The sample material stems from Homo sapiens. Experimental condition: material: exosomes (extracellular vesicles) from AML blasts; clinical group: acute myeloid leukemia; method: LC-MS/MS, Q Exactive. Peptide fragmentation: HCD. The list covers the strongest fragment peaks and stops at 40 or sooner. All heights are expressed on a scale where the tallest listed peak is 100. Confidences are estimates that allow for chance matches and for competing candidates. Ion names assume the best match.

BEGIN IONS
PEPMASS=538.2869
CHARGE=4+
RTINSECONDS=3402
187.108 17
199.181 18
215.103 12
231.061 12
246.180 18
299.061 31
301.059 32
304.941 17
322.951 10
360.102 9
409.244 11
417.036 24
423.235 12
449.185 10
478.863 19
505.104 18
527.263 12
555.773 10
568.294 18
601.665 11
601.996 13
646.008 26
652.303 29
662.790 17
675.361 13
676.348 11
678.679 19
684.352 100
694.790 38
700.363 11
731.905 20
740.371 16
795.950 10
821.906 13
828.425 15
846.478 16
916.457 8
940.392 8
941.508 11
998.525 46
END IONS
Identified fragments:
| m/z | ion |
|---|---|
| 684.35 | y17^3 |
| 998.53 | y8 |
| 646.01 | y16^3 |
| 731.91 | y12^2 |
| 246.18 | y2 |
| 568.29 | y9^2 |
| 187.11 | a2 |
| 846.48 | y14^2 |
| 828.43 | y6 |
| 675.36 | y11^2 |
| 215.10 | b2 |
| 231.06 | internal DD |
| 409.24 | y3 |
| 941.51 | y7 |
| 700.36 | y5 |
| 795.95 | y13^2 |
| 360.10 | internal DDE |
Top hit: VDDETKLTLHGLQQYYVK
Conf.: 0.99
Other contenders: -
Modified residues: none; Molecular formula: C97H152N24O31; Cleavages seen: 13 of 17; Observed mass: 2149.118 Da; Order not shown by the fragments: D3-E4, T8-L9, Q14-Y15, V17-K18